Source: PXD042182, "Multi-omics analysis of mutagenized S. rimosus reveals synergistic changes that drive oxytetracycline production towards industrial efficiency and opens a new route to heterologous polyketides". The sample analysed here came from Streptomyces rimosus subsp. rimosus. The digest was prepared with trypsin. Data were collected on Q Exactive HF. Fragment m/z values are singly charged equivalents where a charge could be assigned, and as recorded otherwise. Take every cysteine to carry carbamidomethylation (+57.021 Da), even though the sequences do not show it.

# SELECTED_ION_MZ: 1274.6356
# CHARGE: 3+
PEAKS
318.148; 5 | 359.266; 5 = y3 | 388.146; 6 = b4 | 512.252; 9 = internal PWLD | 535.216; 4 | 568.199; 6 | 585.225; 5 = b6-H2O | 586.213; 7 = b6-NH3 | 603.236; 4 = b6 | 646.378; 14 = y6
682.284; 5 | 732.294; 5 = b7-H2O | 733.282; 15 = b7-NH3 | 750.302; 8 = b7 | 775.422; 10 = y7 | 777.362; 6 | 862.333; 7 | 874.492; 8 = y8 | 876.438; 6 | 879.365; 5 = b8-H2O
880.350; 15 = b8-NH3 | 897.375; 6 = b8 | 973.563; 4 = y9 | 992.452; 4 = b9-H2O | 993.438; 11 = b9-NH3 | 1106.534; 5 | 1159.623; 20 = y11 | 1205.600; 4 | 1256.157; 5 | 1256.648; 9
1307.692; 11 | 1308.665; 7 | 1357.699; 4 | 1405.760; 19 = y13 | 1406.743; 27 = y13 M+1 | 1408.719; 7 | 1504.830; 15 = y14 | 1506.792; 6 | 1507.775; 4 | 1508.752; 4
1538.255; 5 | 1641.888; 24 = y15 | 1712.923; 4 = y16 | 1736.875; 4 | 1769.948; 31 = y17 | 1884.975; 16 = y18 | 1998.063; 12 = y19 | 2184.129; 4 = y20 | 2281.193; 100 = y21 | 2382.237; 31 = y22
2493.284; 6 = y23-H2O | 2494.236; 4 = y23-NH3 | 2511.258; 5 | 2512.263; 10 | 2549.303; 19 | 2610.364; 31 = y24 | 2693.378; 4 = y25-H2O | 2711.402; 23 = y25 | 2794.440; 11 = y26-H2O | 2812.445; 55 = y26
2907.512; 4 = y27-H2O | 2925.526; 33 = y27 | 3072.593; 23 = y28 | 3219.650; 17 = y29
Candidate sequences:
1) NTN(+0.98)GSQFFITTVETPWLDGAHVVFGEVVEGTELVK, probability 90%
2) N(+0.98)TNGSQFFITTVETPWLDGAHVVFGEVVEGTELVK, probability 5%
Elemental formula: C174H261N41O56 | Calculated monoisotopic mass: 3820.8836 Da | Precursor error: +0.4 ppm | Species: Streptomyces rimosus | Stretches of unproven order: N1-G4, S5-Q6, V12-E13, V23-F24, G25-E26, G30-E32, L33-K35